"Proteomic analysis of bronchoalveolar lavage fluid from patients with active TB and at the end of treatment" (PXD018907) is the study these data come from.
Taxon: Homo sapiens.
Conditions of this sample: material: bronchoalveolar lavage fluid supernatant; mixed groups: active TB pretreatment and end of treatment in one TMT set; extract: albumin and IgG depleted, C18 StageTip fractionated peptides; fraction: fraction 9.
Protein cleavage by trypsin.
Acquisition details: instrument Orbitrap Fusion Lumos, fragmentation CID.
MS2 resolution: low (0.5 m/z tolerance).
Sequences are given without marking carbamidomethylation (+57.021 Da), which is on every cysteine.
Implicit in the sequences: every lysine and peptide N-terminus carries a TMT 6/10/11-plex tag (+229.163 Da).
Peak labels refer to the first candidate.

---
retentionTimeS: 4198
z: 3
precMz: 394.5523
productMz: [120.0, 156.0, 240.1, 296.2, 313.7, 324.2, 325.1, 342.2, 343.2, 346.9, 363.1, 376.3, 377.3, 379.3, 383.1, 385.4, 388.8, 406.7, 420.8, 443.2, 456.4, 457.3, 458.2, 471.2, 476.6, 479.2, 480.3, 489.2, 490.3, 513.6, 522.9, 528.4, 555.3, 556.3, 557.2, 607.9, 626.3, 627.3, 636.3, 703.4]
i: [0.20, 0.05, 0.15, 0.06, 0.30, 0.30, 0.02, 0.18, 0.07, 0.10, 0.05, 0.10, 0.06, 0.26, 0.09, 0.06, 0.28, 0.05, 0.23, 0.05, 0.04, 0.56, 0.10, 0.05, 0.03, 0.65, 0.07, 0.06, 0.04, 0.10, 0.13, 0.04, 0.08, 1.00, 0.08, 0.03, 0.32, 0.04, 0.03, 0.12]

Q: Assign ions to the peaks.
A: y1 156.0; y2 342.2; y3 479.2; y3++ 240.1; y4 626.3; y4++ 313.7; y5++ 363.1; b2 457.3; b3 556.3; b4 703.4; b6++ 513.6; y2-H2O 324.2; a3 528.4; parent-H2O+++ 388.8; imm F 120.0; b2 isotope 458.2; y3 isotope 480.3; b3 isotope 557.2; y4 isotope 627.3

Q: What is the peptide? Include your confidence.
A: LNVFHWH
Estimated confidence: secure

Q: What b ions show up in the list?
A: b2, b3, b4 and b6.